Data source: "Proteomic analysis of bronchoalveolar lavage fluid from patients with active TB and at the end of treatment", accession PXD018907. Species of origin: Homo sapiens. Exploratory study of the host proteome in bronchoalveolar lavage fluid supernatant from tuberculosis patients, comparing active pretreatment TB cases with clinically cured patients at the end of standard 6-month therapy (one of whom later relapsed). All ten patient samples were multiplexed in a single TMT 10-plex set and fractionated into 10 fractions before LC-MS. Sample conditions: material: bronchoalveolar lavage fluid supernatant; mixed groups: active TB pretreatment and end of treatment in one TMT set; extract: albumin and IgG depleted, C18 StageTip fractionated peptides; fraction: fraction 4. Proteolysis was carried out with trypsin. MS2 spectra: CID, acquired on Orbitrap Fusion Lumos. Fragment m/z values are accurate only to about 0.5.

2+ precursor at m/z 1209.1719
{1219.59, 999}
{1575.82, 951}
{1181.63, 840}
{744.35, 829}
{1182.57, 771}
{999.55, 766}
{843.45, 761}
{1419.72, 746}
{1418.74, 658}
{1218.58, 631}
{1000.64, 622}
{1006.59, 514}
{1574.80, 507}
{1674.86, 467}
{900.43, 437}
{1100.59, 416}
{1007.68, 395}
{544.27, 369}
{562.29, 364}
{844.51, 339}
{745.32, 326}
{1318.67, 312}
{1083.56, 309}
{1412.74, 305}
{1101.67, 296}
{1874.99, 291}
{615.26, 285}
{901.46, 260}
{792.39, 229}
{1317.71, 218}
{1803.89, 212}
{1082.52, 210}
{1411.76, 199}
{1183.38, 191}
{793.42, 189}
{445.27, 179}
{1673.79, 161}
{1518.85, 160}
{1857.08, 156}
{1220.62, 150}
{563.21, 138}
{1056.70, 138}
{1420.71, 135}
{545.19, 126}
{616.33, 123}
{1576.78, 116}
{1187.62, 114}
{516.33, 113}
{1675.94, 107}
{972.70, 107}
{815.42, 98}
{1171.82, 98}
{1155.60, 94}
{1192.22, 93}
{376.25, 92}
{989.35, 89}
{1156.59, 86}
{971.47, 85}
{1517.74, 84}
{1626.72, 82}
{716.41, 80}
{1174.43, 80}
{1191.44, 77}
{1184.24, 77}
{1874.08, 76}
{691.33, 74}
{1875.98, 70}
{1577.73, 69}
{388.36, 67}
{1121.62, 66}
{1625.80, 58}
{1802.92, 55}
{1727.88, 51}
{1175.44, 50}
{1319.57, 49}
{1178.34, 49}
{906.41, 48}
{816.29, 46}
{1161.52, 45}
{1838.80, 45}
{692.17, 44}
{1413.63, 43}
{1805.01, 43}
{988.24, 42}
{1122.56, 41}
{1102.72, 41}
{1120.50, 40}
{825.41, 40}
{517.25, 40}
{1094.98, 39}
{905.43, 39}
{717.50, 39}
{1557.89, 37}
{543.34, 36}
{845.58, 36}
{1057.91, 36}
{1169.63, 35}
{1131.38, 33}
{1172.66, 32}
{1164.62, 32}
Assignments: 376.25: y1+, 445.27: b3+, 516.33: a4+, 544.27: b4+, 545.19: b4+ isotope, 562.29: y2+, 563.21: y2+ isotope, 615.26: b5+, 616.33: b5+ isotope, 691.33: y3+, 716.41: a6+, 744.35: b6+, 745.32: b6+ isotope, 792.39: y4+, 815.42: a7+, 825.41: b7-H2O+, 843.45: b7+, 844.51: b7+ isotope, 900.43: b8+, 901.46: b8+ isotope, 905.43: y5+, 999.55: b9+, 1000.64: b9+ isotope, 1006.59: y6+, 1007.68: y6+ isotope, 1082.52: b10-H2O+, 1100.59: b10+, 1101.67: b10+ isotope, 1121.62: y7+, 1122.56: y7+ isotope, 1181.63: b11-H2O+, 1182.57: b11-H2O+ isotope, 1218.58: y8+, 1317.71: y9+, 1411.76: b13+, 1418.74: y10+, 1517.74: y11+, 1557.89: y12-NH3+, 1574.80: y12+, 1625.80: b15+, 1673.79: y13+, 1802.92: y14+, 1874.08: y15+
Top candidate: (+229.16)-SAGVAEVGVTVPDTITEWK(+229.16) [99%]
Intensity explained: 61%
Bonds covered: 16 of 18
From protein: Alpha-2-macroglobulin (A2M, P01023)
Termini: one end was not made by the enzyme
Stretches of unproven order: S1-G3